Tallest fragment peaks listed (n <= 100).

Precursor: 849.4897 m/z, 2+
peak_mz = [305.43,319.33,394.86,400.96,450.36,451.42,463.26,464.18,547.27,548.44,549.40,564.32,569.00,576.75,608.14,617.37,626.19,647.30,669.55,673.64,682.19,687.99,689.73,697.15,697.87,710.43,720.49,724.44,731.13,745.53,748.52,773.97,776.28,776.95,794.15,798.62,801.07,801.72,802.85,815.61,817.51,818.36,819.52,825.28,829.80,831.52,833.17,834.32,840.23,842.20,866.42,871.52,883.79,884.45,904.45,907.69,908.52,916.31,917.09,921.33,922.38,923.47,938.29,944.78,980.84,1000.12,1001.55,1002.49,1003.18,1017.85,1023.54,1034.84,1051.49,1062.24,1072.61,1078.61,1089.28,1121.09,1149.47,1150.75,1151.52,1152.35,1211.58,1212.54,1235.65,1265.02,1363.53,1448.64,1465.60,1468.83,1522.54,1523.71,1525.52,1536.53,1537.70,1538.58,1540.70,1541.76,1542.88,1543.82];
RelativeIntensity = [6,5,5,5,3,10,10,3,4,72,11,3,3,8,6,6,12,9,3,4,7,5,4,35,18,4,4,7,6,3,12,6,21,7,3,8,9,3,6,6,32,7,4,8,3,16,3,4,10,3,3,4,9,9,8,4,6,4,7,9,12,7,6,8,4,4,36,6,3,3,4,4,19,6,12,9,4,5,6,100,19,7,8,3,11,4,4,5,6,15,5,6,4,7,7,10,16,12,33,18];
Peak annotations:
b8 1150.75
y2 548.44
y6 1001.55
b4 697.15
y4 or b5-H2O 776.28
b7 1051.49
b6 922.38
y7 1072.61
b3 626.19
y8 1235.65
y2 isotope 549.40
prec-H2O++ 840.23
y1 451.42
b2 463.26
y3 647.30
y5 or b6-H2O 904.45
b6 isotope 923.47
y6 isotope 1002.49
a7 1023.54
b2 isotope 464.18
Match: [+304.2071]-GTYAPQEVPK[+304.2071] (confident)
Mods: a TMTpro tag on the N-terminus and a TMTpro tag on K10; Monoisotopic mass: 1696.9645 Da; Mass error: +0.2 ppm; Bond coverage: 7 of 9; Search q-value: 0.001; Protein match: Estradiol 17 beta-dehydrogenase 5 (Akr1c6, P70694); Residues: 22-31; Organism: Mus musculus

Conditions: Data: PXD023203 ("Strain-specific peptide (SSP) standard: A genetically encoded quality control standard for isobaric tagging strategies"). The sample analysed here came from Mus musculus. Sample conditions: material: liver; mixed channels: liver from 8 mouse strains (129S1/SvImJ, A/J, C57BL/6J, CAST/EiJ, NOD/ShiLtJ, NZO/HlLtJ, PWK/PhJ, WSB/EiJ). For digestion, trypsin was used. Instrument: Orbitrap Eclipse, CID. Fragment tolerance: 0.5 m/z.